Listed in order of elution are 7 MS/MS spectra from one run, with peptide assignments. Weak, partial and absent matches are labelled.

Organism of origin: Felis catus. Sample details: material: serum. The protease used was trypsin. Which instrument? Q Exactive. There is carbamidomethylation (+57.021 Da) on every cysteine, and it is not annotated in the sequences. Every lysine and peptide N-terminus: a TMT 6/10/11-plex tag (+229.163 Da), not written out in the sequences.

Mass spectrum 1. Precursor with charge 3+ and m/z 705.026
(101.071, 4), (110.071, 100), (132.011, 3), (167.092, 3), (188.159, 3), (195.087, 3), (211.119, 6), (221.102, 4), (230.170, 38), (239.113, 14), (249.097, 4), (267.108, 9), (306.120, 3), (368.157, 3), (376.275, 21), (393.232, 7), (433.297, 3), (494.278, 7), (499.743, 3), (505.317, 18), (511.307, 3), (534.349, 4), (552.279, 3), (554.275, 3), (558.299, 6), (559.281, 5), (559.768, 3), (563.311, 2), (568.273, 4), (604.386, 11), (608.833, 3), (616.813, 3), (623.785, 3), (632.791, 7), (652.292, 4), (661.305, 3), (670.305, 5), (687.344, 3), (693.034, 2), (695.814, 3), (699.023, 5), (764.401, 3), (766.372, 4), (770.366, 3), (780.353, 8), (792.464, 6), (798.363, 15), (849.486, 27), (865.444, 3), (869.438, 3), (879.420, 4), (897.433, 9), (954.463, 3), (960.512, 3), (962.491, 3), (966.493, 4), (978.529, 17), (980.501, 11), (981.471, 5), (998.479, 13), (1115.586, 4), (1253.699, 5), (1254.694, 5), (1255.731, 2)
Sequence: no peptide assigned

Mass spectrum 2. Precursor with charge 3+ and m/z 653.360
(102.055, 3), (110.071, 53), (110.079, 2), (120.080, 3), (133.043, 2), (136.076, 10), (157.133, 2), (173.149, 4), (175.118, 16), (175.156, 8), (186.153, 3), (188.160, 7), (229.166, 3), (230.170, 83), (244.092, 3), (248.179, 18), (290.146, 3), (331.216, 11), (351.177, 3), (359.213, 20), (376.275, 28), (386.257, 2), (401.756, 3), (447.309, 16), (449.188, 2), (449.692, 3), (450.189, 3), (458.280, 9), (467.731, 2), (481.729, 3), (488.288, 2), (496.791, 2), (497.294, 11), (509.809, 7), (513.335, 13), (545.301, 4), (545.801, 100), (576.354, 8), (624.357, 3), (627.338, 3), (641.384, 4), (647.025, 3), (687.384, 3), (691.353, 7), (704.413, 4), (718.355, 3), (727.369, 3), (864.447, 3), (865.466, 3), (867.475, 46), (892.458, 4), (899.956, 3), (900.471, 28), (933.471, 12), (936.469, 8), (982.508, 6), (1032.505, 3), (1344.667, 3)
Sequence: EVCKN(deam)YQEAK as its M+1 isotope (confidence 90%)
Taxon: Felis catus
Ions assigned:
(102.055, 3) (imm. E), (110.071, 53) (n/a), (110.079, 2) (n/a), (120.080, 3) (n/a), (133.043, 2) (imm. C(cam)), (136.076, 10) (imm. Y), (157.133, 2) (n/a), (173.149, 4) (n/a), (175.118, 16) (n/a), (175.156, 8) (n/a), (186.153, 3) (n/a), (188.160, 7) (n/a), (229.166, 3) (n/a), (230.170, 83) (whole tag), (244.092, 3) (n/a), (248.179, 18) (n/a), (290.146, 3) (n/a), (331.216, 11) (a1), (351.177, 3) (n/a), (359.213, 20) (b1), (376.275, 28) (y1), (386.257, 2) (n/a), (401.756, 3) (n/a), (447.309, 16) (y2), (449.188, 2) (n/a), (449.692, 3) (n/a), (450.189, 3) (n/a), (458.280, 9) (b2), (467.731, 2) (n/a), (481.729, 3) (n/a), (488.288, 2) (b4++), (496.791, 2) (n/a), (497.294, 11) (n/a), (509.809, 7) (n/a), (513.335, 13) (n/a), (545.301, 4) (n/a), (545.801, 100) (b5++), (576.354, 8) (y3), (624.357, 3) (n/a), (627.338, 3) (b6++), (641.384, 4) (n/a), (647.025, 3) (p-H2O+++), (687.384, 3) (y4-NH3), (691.353, 7) (n/a), (704.413, 4) (y4), (718.355, 3) (n/a), (727.369, 3) (n/a), (864.447, 3) (n/a), (865.466, 3) (n/a), (867.475, 46) (y5), (892.458, 4) (n/a), (899.956, 3) (n/a), (900.471, 28) (n/a), (933.471, 12) (n/a), (936.469, 8) (n/a), (982.508, 6) (y6), (1032.505, 3) (n/a), (1344.667, 3) (n/a)

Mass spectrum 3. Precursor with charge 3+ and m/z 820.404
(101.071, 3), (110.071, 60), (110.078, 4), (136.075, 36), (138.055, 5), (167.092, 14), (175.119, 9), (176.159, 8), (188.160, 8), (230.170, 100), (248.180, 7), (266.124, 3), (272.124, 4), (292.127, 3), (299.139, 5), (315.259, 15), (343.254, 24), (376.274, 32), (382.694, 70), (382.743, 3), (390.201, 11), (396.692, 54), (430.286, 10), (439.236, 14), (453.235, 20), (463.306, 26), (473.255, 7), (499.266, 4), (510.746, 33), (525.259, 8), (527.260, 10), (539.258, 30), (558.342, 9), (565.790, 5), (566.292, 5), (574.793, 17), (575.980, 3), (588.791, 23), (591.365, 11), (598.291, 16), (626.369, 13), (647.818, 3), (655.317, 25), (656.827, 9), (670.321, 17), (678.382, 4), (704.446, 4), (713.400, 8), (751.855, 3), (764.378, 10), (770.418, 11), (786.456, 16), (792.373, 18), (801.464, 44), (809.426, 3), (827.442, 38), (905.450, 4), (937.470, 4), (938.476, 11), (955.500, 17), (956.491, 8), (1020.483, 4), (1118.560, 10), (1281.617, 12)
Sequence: CHAGHLN(deam)GVYYQGGSYSK as its M+2 isotope (confidence 90%)
Taxon: Felis catus
Ions assigned:
(101.071, 3) (imm. Q), (110.071, 60) (imm. H), (110.078, 4) (n/a), (136.075, 36) (imm. Y), (138.055, 5) (n/a), (167.092, 14) (n/a), (175.119, 9) (n/a), (176.159, 8) (n/a), (188.160, 8) (n/a), (230.170, 100) (whole tag), (248.180, 7) (n/a), (266.124, 3) (int(HAG)), (272.124, 4) (int(N(deam)GV)), (292.127, 3) (int(YQ)), (299.139, 5) (n/a), (315.259, 15) (n/a), (343.254, 24) (n/a), (376.274, 32) (y1), (382.694, 70) (n/a), (382.743, 3) (n/a), (390.201, 11) (b1), (396.692, 54) (b5++), (430.286, 10) (n/a), (439.236, 14) (n/a), (453.235, 20) (b6++), (463.306, 26) (y2), (473.255, 7) (n/a), (499.266, 4) (a2), (510.746, 33) (b7++), (525.259, 8) (n/a), (527.260, 10) (b2), (539.258, 30) (b8++), (558.342, 9) (n/a), (565.790, 5) (n/a), (566.292, 5) (n/a), (574.793, 17) (n/a), (575.980, 3) (n/a), (588.791, 23) (b9++), (591.365, 11) (n/a), (598.291, 16) (b3), (626.369, 13) (y3), (647.818, 3) (n/a), (655.317, 25) (b4), (656.827, 9) (n/a), (670.321, 17) (b10++), (678.382, 4) (n/a), (704.446, 4) (n/a), (713.400, 8) (y4), (751.855, 3) (b11++), (764.378, 10) (a5), (770.418, 11) (y5), (786.456, 16) (n/a), (792.373, 18) (b5), (801.464, 44) (n/a), (809.426, 3) (y6-H2O), (827.442, 38) (y6), (905.450, 4) (b6), (937.470, 4) (n/a), (938.476, 11) (y7-NH3), (955.500, 17) (y7), (956.491, 8) (n/a), (1020.483, 4) (b7), (1118.560, 10) (y8), (1281.617, 12) (y9)

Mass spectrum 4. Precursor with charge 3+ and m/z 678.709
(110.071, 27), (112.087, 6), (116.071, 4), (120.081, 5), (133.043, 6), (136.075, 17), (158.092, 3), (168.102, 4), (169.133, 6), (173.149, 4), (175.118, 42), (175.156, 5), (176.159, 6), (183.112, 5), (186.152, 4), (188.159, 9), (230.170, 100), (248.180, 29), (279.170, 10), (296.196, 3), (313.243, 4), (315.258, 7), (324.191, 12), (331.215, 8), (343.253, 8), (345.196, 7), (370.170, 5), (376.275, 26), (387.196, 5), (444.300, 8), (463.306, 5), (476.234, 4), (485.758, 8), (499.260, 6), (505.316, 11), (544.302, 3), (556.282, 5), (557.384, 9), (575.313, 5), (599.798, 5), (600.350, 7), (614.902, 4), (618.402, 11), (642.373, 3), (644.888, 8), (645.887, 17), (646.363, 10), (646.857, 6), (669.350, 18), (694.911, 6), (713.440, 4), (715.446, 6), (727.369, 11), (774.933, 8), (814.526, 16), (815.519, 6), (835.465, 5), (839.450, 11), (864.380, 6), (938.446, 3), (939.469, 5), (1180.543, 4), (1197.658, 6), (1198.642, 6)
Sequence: TIIYLNSNRPSGVPDR as its M+3 isotope (confidence 90%) / TIIYLN(deam)SNRPSGVPDR as its M+2 isotope (confidence 5%)
Taxon: Felis catus
Ions assigned (first sequence):
(110.071, 27) (n/a), (112.087, 6) (imm. R-NH3), (116.071, 4) (n/a), (120.081, 5) (n/a), (133.043, 6) (n/a), (136.075, 17) (imm. Y), (158.092, 3) (y1-NH3), (168.102, 4) (n/a), (169.133, 6) (n/a), (173.149, 4) (n/a), (175.118, 42) (y1), (175.156, 5) (n/a), (176.159, 6) (n/a), (183.112, 5) (n/a), (186.152, 4) (n/a), (188.159, 9) (n/a), (230.170, 100) (whole tag), (248.180, 29) (n/a), (279.170, 10) (n/a), (296.196, 3) (n/a), (313.243, 4) (n/a), (315.258, 7) (n/a), (324.191, 12) (n/a), (331.215, 8) (b1), (343.253, 8) (n/a), (345.196, 7) (n/a), (370.170, 5) (y3-NH3), (376.275, 26) (n/a), (387.196, 5) (y3), (444.300, 8) (b2), (463.306, 5) (n/a), (476.234, 4) (n/a), (485.758, 8) (n/a), (499.260, 6) (y9++), (505.316, 11) (n/a), (544.302, 3) (n/a), (556.282, 5) (n/a), (557.384, 9) (b3), (575.313, 5) (n/a), (599.798, 5) (y11++), (600.350, 7) (n/a), (614.902, 4) (n/a), (618.402, 11) (n/a), (642.373, 3) (n/a), (644.888, 8) (n/a), (645.887, 17) (n/a), (646.363, 10) (n/a), (646.857, 6) (n/a), (669.350, 18) (n/a), (694.911, 6) (n/a), (713.440, 4) (n/a), (715.446, 6) (n/a), (727.369, 11) (y7), (774.933, 8) (n/a), (814.526, 16) (n/a), (815.519, 6) (b5-H2O), (835.465, 5) (n/a), (839.450, 11) (n/a), (864.380, 6) (n/a), (938.446, 3) (n/a), (939.469, 5) (n/a), (1180.543, 4) (n/a), (1197.658, 6) (n/a), (1198.642, 6) (n/a)

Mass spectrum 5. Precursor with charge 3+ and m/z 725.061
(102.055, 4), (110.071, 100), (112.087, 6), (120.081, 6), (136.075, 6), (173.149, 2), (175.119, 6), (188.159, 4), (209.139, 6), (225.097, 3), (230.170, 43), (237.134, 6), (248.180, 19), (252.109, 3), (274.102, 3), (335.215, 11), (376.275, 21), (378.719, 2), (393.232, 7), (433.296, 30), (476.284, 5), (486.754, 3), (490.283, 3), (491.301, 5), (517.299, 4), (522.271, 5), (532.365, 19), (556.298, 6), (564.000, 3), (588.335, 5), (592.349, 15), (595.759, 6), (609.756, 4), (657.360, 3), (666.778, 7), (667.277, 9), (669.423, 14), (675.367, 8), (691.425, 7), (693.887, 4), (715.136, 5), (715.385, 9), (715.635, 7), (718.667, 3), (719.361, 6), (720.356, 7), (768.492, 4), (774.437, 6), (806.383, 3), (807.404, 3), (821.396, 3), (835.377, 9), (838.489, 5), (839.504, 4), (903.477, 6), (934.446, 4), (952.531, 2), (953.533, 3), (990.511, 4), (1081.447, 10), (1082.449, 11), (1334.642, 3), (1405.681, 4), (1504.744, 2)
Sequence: MGVASVESASGEAVHVGK (confidence 99%)
Taxon: Felis catus; Cleavage: one end was not made by the enzyme
Ions assigned:
(102.055, 4) (imm. E), (110.071, 100) (imm. H), (112.087, 6) (n/a), (120.081, 6) (n/a), (136.075, 6) (n/a), (173.149, 2) (n/a), (175.119, 6) (n/a), (188.159, 4) (n/a), (209.139, 6) (int(VH-CO)), (225.097, 3) (n/a), (230.170, 43) (whole tag), (237.134, 6) (int(VH)), (248.180, 19) (n/a), (252.109, 3) (n/a), (274.102, 3) (int(SGE)), (335.215, 11) (y4++), (376.275, 21) (y1), (378.719, 2) (n/a), (393.232, 7) (n/a), (433.296, 30) (y2), (476.284, 5) (n/a), (486.754, 3) (n/a), (490.283, 3) (n/a), (491.301, 5) (n/a), (517.299, 4) (b3), (522.271, 5) (n/a), (532.365, 19) (y3), (556.298, 6) (n/a), (564.000, 3) (n/a), (588.335, 5) (b4), (592.349, 15) (n/a), (595.759, 6) (n/a), (609.756, 4) (n/a), (657.360, 3) (b5-H2O), (666.778, 7) (n/a), (667.277, 9) (n/a), (669.423, 14) (y4), (675.367, 8) (b5), (691.425, 7) (n/a), (693.887, 4) (n/a), (715.136, 5) (n/a), (715.385, 9) (n/a), (715.635, 7) (n/a), (718.667, 3) (n/a), (719.361, 6) (n/a), (720.356, 7) (n/a), (768.492, 4) (y5), (774.437, 6) (b6), (806.383, 3) (n/a), (807.404, 3) (n/a), (821.396, 3) (n/a), (835.377, 9) (n/a), (838.489, 5) (n/a), (839.504, 4) (n/a), (903.477, 6) (b7), (934.446, 4) (n/a), (952.531, 2) (n/a), (953.533, 3) (n/a), (990.511, 4) (b8), (1081.447, 10) (n/a), (1082.449, 11) (n/a), (1334.642, 3) (b12), (1405.681, 4) (b13), (1504.744, 2) (b14)

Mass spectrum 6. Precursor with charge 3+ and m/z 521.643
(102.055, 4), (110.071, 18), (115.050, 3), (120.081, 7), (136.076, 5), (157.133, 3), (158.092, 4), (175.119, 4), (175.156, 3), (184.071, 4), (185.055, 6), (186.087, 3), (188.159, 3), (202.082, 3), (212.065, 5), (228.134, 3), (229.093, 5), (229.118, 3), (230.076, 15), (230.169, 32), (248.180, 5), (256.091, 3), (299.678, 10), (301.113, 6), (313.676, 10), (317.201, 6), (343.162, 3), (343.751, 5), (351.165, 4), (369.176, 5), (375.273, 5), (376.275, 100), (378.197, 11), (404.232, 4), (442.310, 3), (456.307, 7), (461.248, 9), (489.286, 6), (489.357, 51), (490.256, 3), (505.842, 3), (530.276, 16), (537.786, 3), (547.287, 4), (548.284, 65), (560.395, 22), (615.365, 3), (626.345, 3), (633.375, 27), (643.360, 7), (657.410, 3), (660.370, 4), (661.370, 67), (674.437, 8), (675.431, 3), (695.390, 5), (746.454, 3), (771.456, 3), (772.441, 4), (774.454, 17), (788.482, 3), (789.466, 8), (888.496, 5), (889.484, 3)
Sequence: SSGSLLN(deam)NAIK (confidence 80%) / SSGSLLNN(deam)AIK (confidence 20%)
Taxon: Felis catus
Ions assigned (first sequence):
(102.055, 4) (n/a), (110.071, 18) (n/a), (115.050, 3) (n/a), (120.081, 7) (n/a), (136.076, 5) (n/a), (157.133, 3) (n/a), (158.092, 4) (int(NA-CO)), (175.119, 4) (n/a), (175.156, 3) (n/a), (184.071, 4) (n/a), (185.055, 6) (n/a), (186.087, 3) (int(NA)), (188.159, 3) (n/a), (202.082, 3) (int(N(deam)N-CO)), (212.065, 5) (n/a), (228.134, 3) (n/a), (229.093, 5) (n/a), (229.118, 3) (int(LN(deam))), (230.076, 15) (int(N(deam)N)), (230.169, 32) (whole tag), (248.180, 5) (n/a), (256.091, 3) (n/a), (299.678, 10) (n/a), (301.113, 6) (int(N(deam)NA)), (313.676, 10) (n/a), (317.201, 6) (b1), (343.162, 3) (int(LN(deam)N)), (343.751, 5) (n/a), (351.165, 4) (n/a), (369.176, 5) (n/a), (375.273, 5) (n/a), (376.275, 100) (y1), (378.197, 11) (n/a), (404.232, 4) (b2), (442.310, 3) (n/a), (456.307, 7) (n/a), (461.248, 9) (n/a), (489.286, 6) (n/a), (489.357, 51) (y2), (490.256, 3) (n/a), (505.842, 3) (n/a), (530.276, 16) (b4-H2O), (537.786, 3) (n/a), (547.287, 4) (n/a), (548.284, 65) (b4), (560.395, 22) (y3), (615.365, 3) (n/a), (626.345, 3) (n/a), (633.375, 27) (a5), (643.360, 7) (b5-H2O), (657.410, 3) (y4-NH3), (660.370, 4) (n/a), (661.370, 67) (b5), (674.437, 8) (y4), (675.431, 3) (n/a), (695.390, 5) (n/a), (746.454, 3) (a6), (771.456, 3) (n/a), (772.441, 4) (y5-NH3), (774.454, 17) (b6), (788.482, 3) (n/a), (789.466, 8) (y5), (888.496, 5) (n/a), (889.484, 3) (b7)

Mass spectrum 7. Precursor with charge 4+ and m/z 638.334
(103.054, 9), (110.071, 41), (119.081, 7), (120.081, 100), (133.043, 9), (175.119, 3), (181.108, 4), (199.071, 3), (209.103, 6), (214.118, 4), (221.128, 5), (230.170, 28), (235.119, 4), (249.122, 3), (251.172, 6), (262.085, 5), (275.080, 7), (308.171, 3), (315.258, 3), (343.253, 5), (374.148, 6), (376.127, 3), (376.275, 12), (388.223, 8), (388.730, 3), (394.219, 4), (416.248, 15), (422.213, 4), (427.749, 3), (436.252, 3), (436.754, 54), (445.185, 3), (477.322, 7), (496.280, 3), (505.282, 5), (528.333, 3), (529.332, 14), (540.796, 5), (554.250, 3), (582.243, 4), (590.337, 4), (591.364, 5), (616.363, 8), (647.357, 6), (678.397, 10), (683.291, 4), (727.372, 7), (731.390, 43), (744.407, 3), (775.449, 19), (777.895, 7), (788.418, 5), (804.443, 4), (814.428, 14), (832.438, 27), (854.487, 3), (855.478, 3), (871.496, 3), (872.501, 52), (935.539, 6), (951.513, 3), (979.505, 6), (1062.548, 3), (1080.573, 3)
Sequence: WLSETFTCNVAHPPSNTK as its M+3 isotope (confidence 99%)
Ions assigned:
(103.054, 9) (n/a), (110.071, 41) (imm. H), (119.081, 7) (n/a), (120.081, 100) (imm. F), (133.043, 9) (imm. C(cam)), (175.119, 3) (n/a), (181.108, 4) (int(AH-CO)), (199.071, 3) (n/a), (209.103, 6) (int(AH)), (214.118, 4) (int(NV)), (221.128, 5) (int(TF-CO)), (230.170, 28) (whole tag), (235.119, 4) (int(HP)), (249.122, 3) (int(TF)), (251.172, 6) (n/a), (262.085, 5) (int(TC)), (275.080, 7) (int(CN)), (308.171, 3) (int(VAH)), (315.258, 3) (n/a), (343.253, 5) (n/a), (374.148, 6) (int(CNV)), (376.127, 3) (int(TCN)), (376.275, 12) (y1), (388.223, 8) (n/a), (388.730, 3) (n/a), (394.219, 4) (n/a), (416.248, 15) (b1), (422.213, 4) (int(NVAH)), (427.749, 3) (y6-H2O++), (436.252, 3) (n/a), (436.754, 54) (y6++), (445.185, 3) (int(CNVA)), (477.322, 7) (y2), (496.280, 3) (y7-H2O++), (505.282, 5) (y7++), (528.333, 3) (n/a), (529.332, 14) (b2), (540.796, 5) (n/a), (554.250, 3) (n/a), (582.243, 4) (n/a), (590.337, 4) (y9++), (591.364, 5) (y3), (616.363, 8) (b3), (647.357, 6) (y10++), (678.397, 10) (y4), (683.291, 4) (n/a), (727.372, 7) (y11++), (731.390, 43) (n/a), (744.407, 3) (n/a), (775.449, 19) (y5), (777.895, 7) (y12++), (788.418, 5) (n/a), (804.443, 4) (n/a), (814.428, 14) (n/a), (832.438, 27) (n/a), (854.487, 3) (y6-H2O), (855.478, 3) (y6-NH3), (871.496, 3) (n/a), (872.501, 52) (y6), (935.539, 6) (n/a), (951.513, 3) (n/a), (979.505, 6) (n/a), (1062.548, 3) (n/a), (1080.573, 3) (n/a)